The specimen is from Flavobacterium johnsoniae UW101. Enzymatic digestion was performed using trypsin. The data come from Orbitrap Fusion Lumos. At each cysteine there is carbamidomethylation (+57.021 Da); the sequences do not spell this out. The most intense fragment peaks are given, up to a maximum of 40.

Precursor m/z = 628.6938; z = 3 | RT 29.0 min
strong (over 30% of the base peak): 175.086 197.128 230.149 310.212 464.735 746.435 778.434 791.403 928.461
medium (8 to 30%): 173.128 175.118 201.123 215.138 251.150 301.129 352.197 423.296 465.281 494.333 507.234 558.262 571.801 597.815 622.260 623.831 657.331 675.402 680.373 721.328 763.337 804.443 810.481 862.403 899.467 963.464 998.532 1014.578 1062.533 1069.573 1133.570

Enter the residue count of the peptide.
Peptide length = 17 residues.

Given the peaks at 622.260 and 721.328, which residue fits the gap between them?
The gap equals 99.068 and corresponds to valine (V), which has a residue mass of 99.068.

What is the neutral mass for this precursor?
Applying (m/z − 1.00728) × 3 yields 1883.060 Da.

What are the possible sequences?
VTKPVLLAVNKVDNAM(+15.99)R
ID confidence: 99%

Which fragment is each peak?
778.434 y14^2+; 746.435 y14-CH4SO^2+; 310.212 int PVL; 963.464 y8; 721.328 y6; 899.467 y8-CH4SO; 1133.570 y10; 657.331 y6-CH4SO; 680.373 y12^2+; 173.128 a2; 622.260 y5; 1069.573 y10-CH4SO; 175.118 y1; 201.123 b2; 423.296 int PVLL; 558.262 y5-CH4SO; 998.532 y9-CH4SO; 1062.533 y9; 623.831 y11^2+; 494.333 int PVLLA; 507.234 y4

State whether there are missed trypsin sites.
1, after K11.

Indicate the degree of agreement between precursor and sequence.
Computed m/z 628.6960, giving -3.5 ppm error.